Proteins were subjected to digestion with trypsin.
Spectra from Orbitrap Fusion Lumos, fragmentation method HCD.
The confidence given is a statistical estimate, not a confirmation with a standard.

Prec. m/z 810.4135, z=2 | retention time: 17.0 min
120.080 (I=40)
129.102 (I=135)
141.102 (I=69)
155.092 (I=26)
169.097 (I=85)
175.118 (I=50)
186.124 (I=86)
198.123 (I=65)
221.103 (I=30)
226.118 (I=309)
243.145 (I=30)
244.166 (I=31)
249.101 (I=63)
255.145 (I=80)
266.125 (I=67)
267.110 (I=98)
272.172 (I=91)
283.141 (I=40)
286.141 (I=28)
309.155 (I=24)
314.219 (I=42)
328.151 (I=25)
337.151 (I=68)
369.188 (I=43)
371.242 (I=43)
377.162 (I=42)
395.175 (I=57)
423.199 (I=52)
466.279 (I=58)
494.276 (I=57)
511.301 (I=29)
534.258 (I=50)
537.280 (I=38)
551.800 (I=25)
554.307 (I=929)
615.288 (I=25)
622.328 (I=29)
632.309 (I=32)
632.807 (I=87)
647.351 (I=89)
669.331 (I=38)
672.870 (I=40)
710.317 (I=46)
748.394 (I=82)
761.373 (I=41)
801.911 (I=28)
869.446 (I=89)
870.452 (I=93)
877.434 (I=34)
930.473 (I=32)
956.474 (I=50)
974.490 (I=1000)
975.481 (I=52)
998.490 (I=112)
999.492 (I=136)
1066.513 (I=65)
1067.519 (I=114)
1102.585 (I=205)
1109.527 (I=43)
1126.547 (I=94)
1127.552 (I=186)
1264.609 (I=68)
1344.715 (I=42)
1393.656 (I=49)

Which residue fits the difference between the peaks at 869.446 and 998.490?
The residue mass of glutamate (E) is 129.043, which matches the gap of 129.044.

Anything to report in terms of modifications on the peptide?
Nope.

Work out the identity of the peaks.
175.12 is y1 +R | 272.17 is y2 +P | 554.31 is y5 +PAN | 669.33 is y6 +D | 869.45 is y8 +SL | 998.49 is y9 +E | 1126.55 is y10 +Q | 632.31 is y11++ +H | 494.28 is b4 | 622.33 is b5 +Q | 1066.51 is b9 | 255.15 is y2-NH3 | 369.19 is y3-NH3 | 537.28 is y5-NH3 | 1109.53 is y10-NH3 | 466.28 is a4 | 801.91 is prec-NH3++ | 283.14 is int. PAN | 870.45 is y8 isotope | 999.49 is y9 isotope

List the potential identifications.
VKEHQESLDPANPR, 99%